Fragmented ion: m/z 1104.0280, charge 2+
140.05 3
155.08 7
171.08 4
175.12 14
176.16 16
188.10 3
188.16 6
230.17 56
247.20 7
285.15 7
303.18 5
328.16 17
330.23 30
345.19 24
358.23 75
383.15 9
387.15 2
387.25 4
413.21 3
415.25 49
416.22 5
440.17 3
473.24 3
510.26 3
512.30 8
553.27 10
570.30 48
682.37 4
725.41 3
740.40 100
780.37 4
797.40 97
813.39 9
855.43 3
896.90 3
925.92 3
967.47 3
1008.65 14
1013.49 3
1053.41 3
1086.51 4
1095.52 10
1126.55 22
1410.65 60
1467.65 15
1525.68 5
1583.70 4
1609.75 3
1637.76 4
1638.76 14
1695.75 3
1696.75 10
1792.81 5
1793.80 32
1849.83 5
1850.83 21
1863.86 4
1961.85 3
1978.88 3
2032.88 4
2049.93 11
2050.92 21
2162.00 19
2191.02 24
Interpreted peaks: 175.12 -> y1, 345.19 -> y3, 416.22 -> y4, 473.24 -> y5, 570.30 -> y6, 740.40 -> y8, 855.43 -> y9, 1013.49 -> y11, 1126.55 -> y12, 1410.65 -> y15, 1525.68 -> y16, 1695.75 -> y18, 1792.81 -> y19, 896.90 -> y19++, 1849.83 -> y20, 358.23 -> b1, 415.25 -> b2, 512.30 -> b3, 682.37 -> b5, 797.40 -> b6, 967.47 -> b8, 1467.65 -> b13, 1637.76 -> b15, 328.16 -> y3-NH3, 553.27 -> y6-NH3, 780.37 -> b6-NH3, 330.23 -> a1, 387.25 -> a2, 1609.75 -> a15, 155.08 -> int GP, 171.08 -> int P(+15.99)G, 383.15 -> int PP(+15.99)GD, 387.15 -> int P(+15.99)GTD, 230.17 -> tag ion
Peptide call: (+229.16)-QGPP(+15.99)GDP(+15.99)GNP(+15.99)GTDGLPGAP(+15.99)GR [0.75]; alternatively something else [0.25]

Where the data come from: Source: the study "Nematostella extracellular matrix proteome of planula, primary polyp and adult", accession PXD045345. Sample: Nematostella vectensis. Experimental condition: material: decellularized mesoglea (extracellular matrix). The digest was prepared with trypsin. Data were collected on Q Exactive.